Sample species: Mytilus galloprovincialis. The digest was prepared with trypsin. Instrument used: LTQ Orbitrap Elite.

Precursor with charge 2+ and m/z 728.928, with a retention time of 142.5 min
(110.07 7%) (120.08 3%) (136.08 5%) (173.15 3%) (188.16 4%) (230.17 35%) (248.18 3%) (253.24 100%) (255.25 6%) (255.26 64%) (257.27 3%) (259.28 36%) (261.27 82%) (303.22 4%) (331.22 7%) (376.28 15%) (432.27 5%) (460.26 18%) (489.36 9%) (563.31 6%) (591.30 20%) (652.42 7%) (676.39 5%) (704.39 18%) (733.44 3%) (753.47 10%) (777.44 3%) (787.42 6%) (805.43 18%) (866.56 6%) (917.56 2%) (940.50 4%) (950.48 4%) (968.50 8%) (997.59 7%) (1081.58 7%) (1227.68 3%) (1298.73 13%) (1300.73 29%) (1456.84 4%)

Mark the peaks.
y1 (376.28); y2 (489.36); y3 (652.42); y4 (753.47); y5 (866.56); y6 (997.59); b1 (331.22); b2 (460.26); b3 (591.30); b4 (704.39); b5 (805.43); b6 (968.50); b7 (1081.58); b5-18 (787.42); b6-18 (950.48); a1 (303.22); a2 (432.27); a3 (563.31); a4 (676.39); a5 (777.44); a6 (940.50); prec (1456.84); immonium Y (136.08); intact tag (230.17)

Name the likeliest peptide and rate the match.
[TMT6plex]-TEMLTYLK[TMT6plex] 99%

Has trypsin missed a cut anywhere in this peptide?
It has none.